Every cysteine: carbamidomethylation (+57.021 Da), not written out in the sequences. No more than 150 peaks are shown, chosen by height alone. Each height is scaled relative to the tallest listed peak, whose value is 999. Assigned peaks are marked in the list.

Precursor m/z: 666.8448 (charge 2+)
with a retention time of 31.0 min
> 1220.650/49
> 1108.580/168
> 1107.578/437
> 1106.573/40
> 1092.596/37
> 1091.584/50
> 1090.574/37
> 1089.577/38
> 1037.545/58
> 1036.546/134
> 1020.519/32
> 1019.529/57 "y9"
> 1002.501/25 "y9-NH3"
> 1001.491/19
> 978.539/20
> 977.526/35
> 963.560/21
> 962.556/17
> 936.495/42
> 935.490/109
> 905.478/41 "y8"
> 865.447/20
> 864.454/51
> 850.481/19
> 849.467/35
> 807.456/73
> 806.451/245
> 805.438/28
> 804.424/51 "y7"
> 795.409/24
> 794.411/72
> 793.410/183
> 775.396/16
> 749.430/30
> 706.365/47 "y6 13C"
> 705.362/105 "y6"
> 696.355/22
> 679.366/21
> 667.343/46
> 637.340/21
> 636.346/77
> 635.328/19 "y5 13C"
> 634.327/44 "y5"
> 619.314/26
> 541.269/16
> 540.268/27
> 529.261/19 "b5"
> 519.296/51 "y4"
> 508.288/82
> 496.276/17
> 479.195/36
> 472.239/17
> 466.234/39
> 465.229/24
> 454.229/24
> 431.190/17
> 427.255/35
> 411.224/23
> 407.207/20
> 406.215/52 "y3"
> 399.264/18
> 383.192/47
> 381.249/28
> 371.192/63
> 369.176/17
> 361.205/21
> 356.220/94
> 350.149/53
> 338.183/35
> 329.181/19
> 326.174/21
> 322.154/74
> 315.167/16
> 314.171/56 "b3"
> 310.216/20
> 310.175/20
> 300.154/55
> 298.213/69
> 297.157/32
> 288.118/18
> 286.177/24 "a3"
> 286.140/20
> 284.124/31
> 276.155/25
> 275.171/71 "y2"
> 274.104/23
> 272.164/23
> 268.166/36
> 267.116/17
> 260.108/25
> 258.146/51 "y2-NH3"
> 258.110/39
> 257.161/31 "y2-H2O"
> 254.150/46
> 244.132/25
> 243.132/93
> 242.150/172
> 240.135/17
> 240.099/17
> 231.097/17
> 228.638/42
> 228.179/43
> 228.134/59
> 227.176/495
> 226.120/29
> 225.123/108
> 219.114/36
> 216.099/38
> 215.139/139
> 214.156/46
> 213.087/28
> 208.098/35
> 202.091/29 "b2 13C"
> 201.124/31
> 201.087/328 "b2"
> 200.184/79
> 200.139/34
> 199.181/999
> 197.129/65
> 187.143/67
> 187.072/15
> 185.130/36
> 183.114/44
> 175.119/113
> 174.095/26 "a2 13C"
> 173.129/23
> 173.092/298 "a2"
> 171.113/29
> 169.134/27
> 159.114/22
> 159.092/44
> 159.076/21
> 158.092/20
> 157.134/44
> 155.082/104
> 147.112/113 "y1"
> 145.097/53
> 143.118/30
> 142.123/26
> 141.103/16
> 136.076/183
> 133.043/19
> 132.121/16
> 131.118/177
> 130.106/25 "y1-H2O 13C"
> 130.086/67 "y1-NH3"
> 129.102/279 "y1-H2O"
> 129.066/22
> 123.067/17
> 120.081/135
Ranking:
1. AEINTVADLMQK (confidence 99%)
Cleavages seen: 10 of 11; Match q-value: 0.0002; Precursor neutral mass: 1331.675 Da
Probably co-isolated: IIATEGIQGLYR [z=2] - y1 (175.119); b2 (227.176); b3 (298.213); y2 (338.183); y4 (508.288); y5 (636.346); y6 (749.430); y7 (806.451); y8 (935.490); y9 (1036.546); y10 (1107.578)

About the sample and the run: Peptides were generated by digestion with trypsin. Measured on Q Exactive HF (HCD).